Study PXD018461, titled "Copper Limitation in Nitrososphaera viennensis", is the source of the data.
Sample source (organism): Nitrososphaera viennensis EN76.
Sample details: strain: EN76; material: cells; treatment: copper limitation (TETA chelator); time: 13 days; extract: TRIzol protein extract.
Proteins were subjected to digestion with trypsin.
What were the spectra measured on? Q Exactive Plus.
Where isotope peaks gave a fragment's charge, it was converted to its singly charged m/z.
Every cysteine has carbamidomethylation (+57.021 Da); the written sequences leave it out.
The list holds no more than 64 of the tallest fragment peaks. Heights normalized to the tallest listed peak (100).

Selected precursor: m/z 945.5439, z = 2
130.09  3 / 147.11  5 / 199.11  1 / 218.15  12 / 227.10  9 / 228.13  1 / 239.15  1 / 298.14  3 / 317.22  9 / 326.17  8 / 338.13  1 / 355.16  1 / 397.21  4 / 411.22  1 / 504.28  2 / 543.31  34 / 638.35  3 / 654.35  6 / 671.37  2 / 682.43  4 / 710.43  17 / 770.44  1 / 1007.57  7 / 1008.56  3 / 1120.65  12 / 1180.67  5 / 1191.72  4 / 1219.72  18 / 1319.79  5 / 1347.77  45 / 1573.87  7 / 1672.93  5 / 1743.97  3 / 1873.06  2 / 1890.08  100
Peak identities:
1890.08 → precursor
1347.77 → b12
543.31 → y5
1219.72 → b11
710.43 → b6
1120.65 → b10
218.15 → y2
317.22 → y3
227.10 → int(PE)
326.17 → int(PEV)
1573.87 → b14
1007.57 → b9
654.35 → y6-NH3
1672.93 → b15
147.11 → y1
682.43 → a6
397.21 → int(PEVA)
1191.72 → a11
638.35 → int(PAELVQ)
1743.97 → b16
130.09 → y1-NH3
298.14 → int(PAE)
504.28 → b9++
671.37 → y6
411.22 → int(IPAE)
199.11 → int(PE-CO)
770.44 → y7
239.15 → b2-NH3
355.16 → int(QPE)
228.13 → int(IN)
Leading candidate: VRINNIPAELVQPEVAK [high]
PTMs: none
Monoisotopic mass: 1889.0734 Da
Bonds covered: 8 of 16
Protein's organism: Nitrososphaera viennensis
Stretches of unproven order: V1-I6, P7-E9, P13-E14